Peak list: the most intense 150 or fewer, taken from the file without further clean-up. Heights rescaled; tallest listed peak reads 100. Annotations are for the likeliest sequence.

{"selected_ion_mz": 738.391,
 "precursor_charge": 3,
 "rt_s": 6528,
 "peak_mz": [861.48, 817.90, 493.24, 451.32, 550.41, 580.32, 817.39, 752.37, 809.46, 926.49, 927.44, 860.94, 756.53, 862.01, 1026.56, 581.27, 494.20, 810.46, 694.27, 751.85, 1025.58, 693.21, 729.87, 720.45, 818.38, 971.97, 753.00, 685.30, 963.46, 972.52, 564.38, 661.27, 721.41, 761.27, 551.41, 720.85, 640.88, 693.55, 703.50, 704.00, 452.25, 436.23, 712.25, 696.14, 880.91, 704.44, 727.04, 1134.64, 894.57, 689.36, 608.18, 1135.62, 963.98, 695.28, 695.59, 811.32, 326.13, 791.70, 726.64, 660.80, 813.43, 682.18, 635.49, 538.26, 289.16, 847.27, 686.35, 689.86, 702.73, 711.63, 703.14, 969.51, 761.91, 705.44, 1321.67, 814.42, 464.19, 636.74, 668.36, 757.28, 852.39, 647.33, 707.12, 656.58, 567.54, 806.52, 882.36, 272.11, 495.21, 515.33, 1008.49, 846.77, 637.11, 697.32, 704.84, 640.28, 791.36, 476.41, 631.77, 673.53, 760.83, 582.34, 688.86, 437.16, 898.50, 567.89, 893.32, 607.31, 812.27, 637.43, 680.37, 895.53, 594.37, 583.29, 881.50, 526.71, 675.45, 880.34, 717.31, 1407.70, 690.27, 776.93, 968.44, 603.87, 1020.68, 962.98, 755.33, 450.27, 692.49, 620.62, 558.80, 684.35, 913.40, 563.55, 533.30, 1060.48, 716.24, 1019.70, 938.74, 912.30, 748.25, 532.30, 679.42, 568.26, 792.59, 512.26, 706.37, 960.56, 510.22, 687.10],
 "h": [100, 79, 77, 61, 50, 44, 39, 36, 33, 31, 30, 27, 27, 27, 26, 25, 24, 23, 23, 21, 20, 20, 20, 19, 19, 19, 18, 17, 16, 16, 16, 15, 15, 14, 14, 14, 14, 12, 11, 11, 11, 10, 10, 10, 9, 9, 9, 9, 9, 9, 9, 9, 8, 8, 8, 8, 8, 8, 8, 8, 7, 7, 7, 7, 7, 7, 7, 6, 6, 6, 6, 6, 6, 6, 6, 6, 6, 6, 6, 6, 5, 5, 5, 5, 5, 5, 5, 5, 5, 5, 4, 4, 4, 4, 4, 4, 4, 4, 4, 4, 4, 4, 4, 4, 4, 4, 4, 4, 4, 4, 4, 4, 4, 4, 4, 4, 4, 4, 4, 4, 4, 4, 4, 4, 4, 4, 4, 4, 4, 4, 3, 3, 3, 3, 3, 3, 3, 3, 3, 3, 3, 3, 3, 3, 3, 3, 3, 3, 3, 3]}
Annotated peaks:
  289.16 y(2)
  436.23 y(3)
  437.16 y(3) iso1
  493.24 y(4)
  494.20 y(4) iso1
  580.32 y(5)
  661.27 b(8) 2+
  668.36 a(3)
  693.21 y(6)
  761.27 b(10) 2+
  806.52 y(7)
  809.46 b(4)
  817.90 b(11) 2+
  860.94 b(12) 2+
  963.46 b(14) 2+
  1019.70 b(6)
  1134.64 b(7)
  1407.70 b(9)
Sequence: (tmtpro)-DFELPLDWSLISGFNR
Est. probability: 0.90
Other contenders: n/a
Modifications: a TMTpro tag on the N-terminus
Elemental formula: C97[13C]7H154N22[15N]2O29
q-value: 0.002
Protein: Methylated-DNA--protein-cysteine methyltransferase (KY5_1900, A0A291Q5V3)

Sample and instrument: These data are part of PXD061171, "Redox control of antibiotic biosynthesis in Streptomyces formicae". Sample origin: Streptomyces formicae. The sample: material: whole-cell biomass; medium: SFM agar; time: 5 days growth. The peptides result from digestion with trypsin. Fragment spectra were generated by CID and measured on Orbitrap Eclipse. Fragment tolerance: 0.5 m/z.